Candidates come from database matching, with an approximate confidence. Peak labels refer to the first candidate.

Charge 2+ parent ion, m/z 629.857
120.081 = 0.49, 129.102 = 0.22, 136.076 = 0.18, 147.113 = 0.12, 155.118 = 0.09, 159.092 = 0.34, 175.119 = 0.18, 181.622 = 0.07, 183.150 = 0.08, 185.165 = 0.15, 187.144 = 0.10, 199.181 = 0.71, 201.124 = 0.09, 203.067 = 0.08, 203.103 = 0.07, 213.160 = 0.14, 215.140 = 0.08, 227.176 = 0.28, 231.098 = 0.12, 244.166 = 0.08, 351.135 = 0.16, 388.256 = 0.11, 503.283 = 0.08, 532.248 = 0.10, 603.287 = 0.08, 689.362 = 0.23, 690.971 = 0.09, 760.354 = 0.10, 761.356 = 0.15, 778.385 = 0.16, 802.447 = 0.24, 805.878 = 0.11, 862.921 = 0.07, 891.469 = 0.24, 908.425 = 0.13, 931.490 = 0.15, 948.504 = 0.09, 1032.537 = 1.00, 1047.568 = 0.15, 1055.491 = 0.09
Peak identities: 147.113 [y1] | 388.256 [y4] | 503.283 [y5] | 689.362 [y6] | 802.447 [y7] | 931.490 [y8] | 1032.537 [y9] | 227.176 [b2] | 129.102 [y1-H2O] | 199.181 [a2] | 187.144 [int. IT-CO] | 203.103 [int. TE-CO] | 215.140 [int. IT] | 231.098 [int. TE] | 159.092 [Imm-W]
Likeliest peptide: IITELWDAGIK
Conf.: 99%
Modified residues: none; Monoisotopic mass: 1257.6969 Da; Backbone bonds with an ion: 7 of 10; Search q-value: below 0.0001

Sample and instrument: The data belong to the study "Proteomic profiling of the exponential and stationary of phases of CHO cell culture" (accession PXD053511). Material from Cricetulus griseus was analysed. Experimental condition: strain: CHO-K1GS (non-antibody producing); material: cell pellet; medium: CD FortiCHO with 4 mM L-glutamine; treatment: cycloheximide before harvest; dose: 100 µg/ml for 5 min; time: 96 h (exponential phase). Digestion: trypsin. MS2 spectra: HCD, acquired on Orbitrap Eclipse.